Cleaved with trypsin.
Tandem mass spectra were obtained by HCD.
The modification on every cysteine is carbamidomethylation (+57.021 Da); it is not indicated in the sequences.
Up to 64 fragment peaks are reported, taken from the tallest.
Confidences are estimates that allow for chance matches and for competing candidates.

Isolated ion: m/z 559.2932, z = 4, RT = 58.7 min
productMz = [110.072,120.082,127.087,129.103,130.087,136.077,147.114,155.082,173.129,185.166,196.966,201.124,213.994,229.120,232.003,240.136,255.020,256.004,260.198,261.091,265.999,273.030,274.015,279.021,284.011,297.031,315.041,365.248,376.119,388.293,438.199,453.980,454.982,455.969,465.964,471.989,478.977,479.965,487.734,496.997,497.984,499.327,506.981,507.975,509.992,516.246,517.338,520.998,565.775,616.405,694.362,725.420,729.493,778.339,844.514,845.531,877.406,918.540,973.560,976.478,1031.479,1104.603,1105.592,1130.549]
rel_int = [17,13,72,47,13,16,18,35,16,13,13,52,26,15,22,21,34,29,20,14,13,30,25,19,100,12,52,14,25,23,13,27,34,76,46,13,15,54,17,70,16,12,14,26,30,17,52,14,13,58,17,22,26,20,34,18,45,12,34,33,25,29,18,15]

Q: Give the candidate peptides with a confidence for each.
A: GPGAAYHMFVVMEDLVEKLK (99%)

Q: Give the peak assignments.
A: 127.087 a2; 616.405 y5; 517.338 y4; 129.103 y1-H2O; 155.082 b2; 844.514 y7; 973.560 y8; 1104.603 y9; 729.493 y6; 376.119 internal MED; 1031.479 b10; 388.293 y3; 260.198 y2; 147.114 y1; 516.246 b10^2; 110.072 imm. H; 136.077 imm. Y; 1130.549 b11; 365.248 y6^2; 565.775 b11^2; 120.082 imm. F; 130.087 y1-NH3; 499.327 y4-H2O